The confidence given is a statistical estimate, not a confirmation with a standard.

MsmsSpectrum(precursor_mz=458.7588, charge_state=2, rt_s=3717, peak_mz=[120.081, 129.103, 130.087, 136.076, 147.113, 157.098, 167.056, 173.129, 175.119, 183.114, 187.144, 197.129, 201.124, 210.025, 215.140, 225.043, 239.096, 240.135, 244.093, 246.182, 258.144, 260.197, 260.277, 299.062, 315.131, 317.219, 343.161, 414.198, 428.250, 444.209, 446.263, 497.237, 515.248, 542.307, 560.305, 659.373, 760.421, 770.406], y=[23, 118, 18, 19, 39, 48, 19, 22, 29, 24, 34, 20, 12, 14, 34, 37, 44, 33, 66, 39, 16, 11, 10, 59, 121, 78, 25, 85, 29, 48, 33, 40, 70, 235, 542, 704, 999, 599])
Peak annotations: 147.113 = y1 | 246.182 = y2 | 317.219 = y3 | 446.263 = y4 | 560.305 = y5 | 659.373 = y6 | 760.421 = y7 | 157.098 = b1 | 258.144 = b2 | 770.406 = b7 | 130.087 = y1-17 | 428.250 = y4-18 | 240.135 = b2-18 | 129.103 = a1 | 173.129 = internal TV-28 | 183.114 = internal TV-18 | 201.124 = internal TV | 244.093 = internal NE | 315.131 = internal NEA | 343.161 = internal VNE | 414.198 = internal VNEA | 444.209 = internal TVNE
Shortlist:
1. (+43.01)-LTVNEAVK	0.85
Modified residues: carbamylation on the N-terminus
Molecular formula: C39H69N11O14
Precursor error: +0.5 ppm
Explained intensity: 84%
Organism: Homo sapiens
Neutral mass: 915.503 Da

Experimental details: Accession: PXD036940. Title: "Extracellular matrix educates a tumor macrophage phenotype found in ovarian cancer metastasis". Sample: Homo sapiens. Sample details: clinical group: ovarian cancer metastasis; extract: ECM enrichment, urea solubilization, trypsin digest. Peptides were produced with trypsin as the protease. Data acquired on Q Exactive.